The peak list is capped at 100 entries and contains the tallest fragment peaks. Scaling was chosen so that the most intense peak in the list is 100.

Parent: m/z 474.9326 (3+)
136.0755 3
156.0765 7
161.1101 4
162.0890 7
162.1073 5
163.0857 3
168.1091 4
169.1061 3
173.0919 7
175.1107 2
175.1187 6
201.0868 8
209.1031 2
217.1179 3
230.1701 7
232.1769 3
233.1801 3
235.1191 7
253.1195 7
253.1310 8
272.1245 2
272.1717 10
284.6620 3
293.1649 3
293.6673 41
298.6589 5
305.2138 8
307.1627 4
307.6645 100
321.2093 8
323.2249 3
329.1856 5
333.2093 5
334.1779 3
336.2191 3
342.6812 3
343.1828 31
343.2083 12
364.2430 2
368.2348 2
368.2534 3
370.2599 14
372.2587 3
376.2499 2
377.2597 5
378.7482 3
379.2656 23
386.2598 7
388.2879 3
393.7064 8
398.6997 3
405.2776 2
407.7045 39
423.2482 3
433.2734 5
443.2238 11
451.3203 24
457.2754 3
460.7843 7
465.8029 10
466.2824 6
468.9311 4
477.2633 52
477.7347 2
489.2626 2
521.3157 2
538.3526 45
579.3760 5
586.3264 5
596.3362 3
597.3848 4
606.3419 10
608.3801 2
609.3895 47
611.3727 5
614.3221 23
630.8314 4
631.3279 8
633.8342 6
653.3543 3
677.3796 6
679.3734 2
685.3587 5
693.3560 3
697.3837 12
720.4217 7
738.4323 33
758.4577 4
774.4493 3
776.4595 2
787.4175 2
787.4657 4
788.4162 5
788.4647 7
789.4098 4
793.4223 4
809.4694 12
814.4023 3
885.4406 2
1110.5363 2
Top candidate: [TMTpro]-GDHAEASK[TMTpro]
Posterior probability: 0.99
Elemental formula: C48[13C]14H101N13[15N]4O20; Monoisotopic mass: 1421.7760 Da; Error: -0.0 ppm; Matched intensity: 55%; Bond coverage: 6 of 7; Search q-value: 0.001; Protein match: APC membrane recruitment protein 2 (Amer2, Q8CCJ4); Species: Mus musculus
Ion assignments:
| m/z | ion |
|---|---|
| 307.6645 | b3^2 |
| 477.2633 | b2 |
| 609.3895 | y3 |
| 538.3526 | y2 |
| 407.7045 | b5^2 |
| 738.4323 | y4 |
| 343.1828 | b4^2 |
| 451.3203 | y1 |
| 614.3221 | b3 |
| 809.4694 | y5 |
| 443.2238 | b6^2 |
| 305.2138 | cleaved tag |
| 201.0868 | int AE |
| 720.4217 | y4-H2O |
| 173.0919 | int AE-CO |
| 586.3264 | a3 |
| 298.6589 | b3-H2O^2 |
| 685.3587 | b4 |
| 468.9311 | prec-H2O^3 |
| 334.1779 | b4-H2O^2 |
| 814.4023 | b5 |
| 398.6997 | b5-H2O^2 |
| 209.1031 | int HA |
| 272.1245 | int AEA |
| 477.7347 | b7-H2O^2 |
| 885.4406 | b6 |

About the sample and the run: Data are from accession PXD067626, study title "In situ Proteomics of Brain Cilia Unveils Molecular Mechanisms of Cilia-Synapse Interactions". The biological source of the sample is Mus musculus. The protein sample was treated with trypsin for digestion. Ion dissociation was performed by HCD.